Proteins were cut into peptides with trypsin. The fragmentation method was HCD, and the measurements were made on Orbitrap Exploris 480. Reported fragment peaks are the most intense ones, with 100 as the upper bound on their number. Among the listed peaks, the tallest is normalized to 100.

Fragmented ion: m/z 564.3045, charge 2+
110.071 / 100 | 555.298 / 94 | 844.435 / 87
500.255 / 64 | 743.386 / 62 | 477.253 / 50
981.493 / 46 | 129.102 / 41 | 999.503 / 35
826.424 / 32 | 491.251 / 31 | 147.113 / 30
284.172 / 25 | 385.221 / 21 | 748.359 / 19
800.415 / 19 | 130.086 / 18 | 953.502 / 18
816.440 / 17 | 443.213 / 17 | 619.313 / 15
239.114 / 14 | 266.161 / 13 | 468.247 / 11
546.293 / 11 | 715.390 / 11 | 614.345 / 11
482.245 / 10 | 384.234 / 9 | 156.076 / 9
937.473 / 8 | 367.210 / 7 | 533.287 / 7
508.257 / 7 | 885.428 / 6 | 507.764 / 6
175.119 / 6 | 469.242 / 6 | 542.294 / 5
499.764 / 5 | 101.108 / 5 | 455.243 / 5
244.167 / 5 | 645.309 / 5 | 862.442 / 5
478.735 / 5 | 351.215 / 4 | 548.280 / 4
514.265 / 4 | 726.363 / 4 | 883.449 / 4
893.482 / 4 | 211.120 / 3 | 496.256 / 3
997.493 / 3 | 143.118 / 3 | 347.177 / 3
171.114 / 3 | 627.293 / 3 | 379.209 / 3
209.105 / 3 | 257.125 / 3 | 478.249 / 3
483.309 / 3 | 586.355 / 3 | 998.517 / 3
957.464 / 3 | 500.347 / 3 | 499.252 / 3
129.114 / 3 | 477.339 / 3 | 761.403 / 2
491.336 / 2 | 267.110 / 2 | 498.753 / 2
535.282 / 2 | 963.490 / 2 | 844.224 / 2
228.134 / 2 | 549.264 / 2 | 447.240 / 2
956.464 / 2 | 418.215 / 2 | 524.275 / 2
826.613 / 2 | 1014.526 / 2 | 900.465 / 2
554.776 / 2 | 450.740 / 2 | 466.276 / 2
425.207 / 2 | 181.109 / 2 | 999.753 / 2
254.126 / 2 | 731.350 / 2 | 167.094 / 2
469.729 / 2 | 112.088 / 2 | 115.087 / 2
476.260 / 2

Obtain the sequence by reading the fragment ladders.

The precursor at m/z 564.3045, charge 2+, has a neutral mass of 1126.594 Da.

The y series is read from the C-terminus and starts from water plus a proton (19.018):
y1 147.113: +128.095 = K
y2 284.172: +137.059 = H
y3 385.221: +101.049 = T
y4 514.265: +129.044 = E
y5 645.309: +131.044 = M
y7 900.465: +255.156 = a gap that may be R + V (this step gives no order)
y8 1014.526: +114.061 = N
From the end of the y ladder to the whole peptide (MH+): 113.08 = L/I

b ladder from the N-terminus, baseline proton = 1.007:
b2 228.134: +227.127 = a gap that may be A + R, or L/I + N, or Q + V (this step gives no order)
b3 384.234: +156.100 = R
b4 483.309: +99.075 = V
b5 614.345: +131.036 = M
b6 743.386: +129.041 = E
b7 844.435: +101.049 = T
b8 981.493: +137.058 = H
Gap from the last b ion to MH+ - H2O: 128.10 = K

For the matched peptide, INRVMETHK, the calculated mass is 1126.592 Da. The steps do not tell L from I, so the letters chosen there are not shown by the ladders.

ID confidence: 99%
Explained peaks: imm. H 110.071, prec-H2O^2 555.298, b7 844.435, b6 743.386, b8 981.493, y1-H2O 129.102, b7-H2O 826.424, b8^2 491.251, y1 147.113, y2 284.172, y3 385.221, y1-NH3 130.086, a8 953.502, a7 816.440, int. TH 239.114, y2-H2O 266.161, a6 715.390, b5 614.345, b8-H2O^2 482.245, b3 384.234, b3-NH3 367.210, y8^2 507.764, imm. K 101.108, y5 645.309, y4 514.265, b6-NH3 726.363, y7-NH3 883.449, int. TH-CO 211.120, y4-H2O 496.256, y8-NH3 997.493, y5-H2O 627.293, b4 483.309, y8-NH3^2 499.252, imm. R 129.114, y8-H2O^2 498.753, b8-H2O 963.490, b2 228.134, y8 1014.526, y7 900.465, y7^2 450.740, b4-NH3 466.276, imm. R-NH3 112.088
Likely co-fragmented peptide: GLAHEATASNR, 2+, precursor 563.78. Ions: b2 171.114, y1 175.119, b4 379.209, y5 548.280, y6 619.313, y7 748.359